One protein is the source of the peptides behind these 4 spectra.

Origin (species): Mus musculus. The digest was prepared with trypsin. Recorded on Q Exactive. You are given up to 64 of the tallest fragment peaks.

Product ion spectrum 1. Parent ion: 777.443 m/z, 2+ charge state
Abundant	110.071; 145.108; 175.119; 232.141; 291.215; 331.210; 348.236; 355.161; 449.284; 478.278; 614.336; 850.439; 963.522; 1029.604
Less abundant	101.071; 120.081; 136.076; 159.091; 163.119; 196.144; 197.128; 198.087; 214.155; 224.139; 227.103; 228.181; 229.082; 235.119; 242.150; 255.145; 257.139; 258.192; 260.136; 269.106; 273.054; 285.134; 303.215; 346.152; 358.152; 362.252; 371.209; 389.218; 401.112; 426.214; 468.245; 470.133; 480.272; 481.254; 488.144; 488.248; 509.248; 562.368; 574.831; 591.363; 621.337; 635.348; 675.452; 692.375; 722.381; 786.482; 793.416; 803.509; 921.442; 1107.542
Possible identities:
  [+144.1021]-SVFILGASGETGK[+144.1021] - 99%
Ion assignments:
291.215,y1 +K[+144.1021]
348.236,y2 +G
449.284,y3 +T
635.348,y5 +GE
722.381,y6 +S
793.416,y7 +A
850.439,y8 +G
963.522,y9 +L
232.141,b1 +[+144.1021]-S
331.210,b2 +V
478.278,b3 +F
591.363,b4 +I
303.215,a2
242.150,LGA internal
120.081,immonium F
145.108,whole tag

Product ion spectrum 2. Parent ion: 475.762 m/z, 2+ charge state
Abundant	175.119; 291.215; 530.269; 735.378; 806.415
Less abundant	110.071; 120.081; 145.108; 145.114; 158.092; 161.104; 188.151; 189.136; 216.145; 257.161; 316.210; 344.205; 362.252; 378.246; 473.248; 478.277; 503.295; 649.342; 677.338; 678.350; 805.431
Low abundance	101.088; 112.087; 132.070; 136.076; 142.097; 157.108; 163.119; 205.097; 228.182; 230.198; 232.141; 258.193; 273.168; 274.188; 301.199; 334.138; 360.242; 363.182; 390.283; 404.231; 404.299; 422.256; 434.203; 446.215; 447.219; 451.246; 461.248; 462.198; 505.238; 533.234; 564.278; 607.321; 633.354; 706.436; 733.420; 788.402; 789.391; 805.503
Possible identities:
  [+144.1021]-AGAEGFVR - 99%
Ion assignments:
175.119,y1 +R
274.188,y2 +V
478.277,y4 +GF
607.321,y5 +E
735.378,y7 +GA
216.145,b1 +[+144.1021]-A
273.168,b2 +G
344.205,b3 +A
473.248,b4 +E
530.269,b5 +G
677.338,b6 +F
157.108,y1-H2O
158.092,y1-NH3
257.161,y2-NH3
404.231,y3-NH3
461.248,y4-NH3
188.151,a1
316.210,a3
649.342,a6
205.097,GF internal
334.138,EGF internal
112.087,immonium R-NH3
120.081,immonium F
145.108,whole tag

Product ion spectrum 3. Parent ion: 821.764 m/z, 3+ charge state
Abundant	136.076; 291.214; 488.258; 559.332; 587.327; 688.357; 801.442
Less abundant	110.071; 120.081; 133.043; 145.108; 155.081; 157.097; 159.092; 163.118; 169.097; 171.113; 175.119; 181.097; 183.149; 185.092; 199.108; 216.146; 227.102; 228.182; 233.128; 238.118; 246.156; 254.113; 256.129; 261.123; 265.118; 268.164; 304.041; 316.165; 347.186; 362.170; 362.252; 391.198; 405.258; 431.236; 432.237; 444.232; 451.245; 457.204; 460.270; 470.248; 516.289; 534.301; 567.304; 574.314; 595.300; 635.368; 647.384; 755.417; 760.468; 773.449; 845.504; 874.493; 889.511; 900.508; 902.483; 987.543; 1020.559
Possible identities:
  [+144.1021]-AMLNNLVSPSSGQMELLENK[+144.1021] - 99%
Ion assignments:
291.214,y1 +K[+144.1021]
405.258,y2 +N
534.301,y3 +E
647.384,y4 +L
760.468,y5 +L
889.511,y6 +E
1020.559,y7 +M
216.146,b1 +[+144.1021]-A
347.186,b2 +M
460.270,b3 +L
574.314,b4 +N
688.357,b5 +N
801.442,b6 +L
900.508,b7 +V
987.543,b8 +S
516.289,y3-H2O
773.449,a6
457.204,PSSGQ internal
145.108,whole tag

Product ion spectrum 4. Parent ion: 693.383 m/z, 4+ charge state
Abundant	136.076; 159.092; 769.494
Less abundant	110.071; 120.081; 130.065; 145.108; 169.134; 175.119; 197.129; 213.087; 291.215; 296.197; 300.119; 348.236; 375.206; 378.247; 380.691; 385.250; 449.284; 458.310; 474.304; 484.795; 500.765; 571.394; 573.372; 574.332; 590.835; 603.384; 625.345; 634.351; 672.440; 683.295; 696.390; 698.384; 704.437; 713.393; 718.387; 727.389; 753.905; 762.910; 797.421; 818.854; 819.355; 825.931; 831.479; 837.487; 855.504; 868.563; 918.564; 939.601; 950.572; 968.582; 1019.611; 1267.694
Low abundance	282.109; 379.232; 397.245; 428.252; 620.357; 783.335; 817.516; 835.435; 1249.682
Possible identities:
  [+144.1021]-K[+144.1021]FFGSLPDSWASGYAVPVVTVVR - 99%
Ion assignments:
175.119,y1 +R
474.304,y4 +TVV
573.372,y5 +V
672.440,y6 +V
769.494,y7 +P
385.250,y7++
868.563,y8 +V
939.601,y9 +A
855.504,b5
428.252,b5++
968.582,b6 +L
484.795,b6++
590.835,b8++ +PD
1267.694,b9 +S
634.351,b9++
727.389,b10++ +W
762.910,b11++ +A
837.487,b5-H2O
950.572,b6-H2O
1249.682,b9-H2O
625.345,b9-H2O++
718.387,b10-H2O++
753.905,b11-H2O++
797.421,b12-H2O++
825.931,b13-H2O++
169.134,VP-CO internal
197.129,VP internal
213.087,PD internal
282.109,PDS-H2O internal
296.197,VPV internal
300.119,PDS internal
397.245,PVVT internal
120.081,immonium F
136.076,immonium Y
159.092,immonium W
145.108,whole tag

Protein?
Protein HTATIP2 (Htatip2, Q9Z2G9).

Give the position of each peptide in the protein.
SVFILGASGETGK (20-32), AGAEGFVR (99-106), KFFGSLPDSWASGYAVPVVTVVR (186-208), AMLNNLVSPSSGQMELLENK (209-228).

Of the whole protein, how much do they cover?
26% (64 of 242 residues).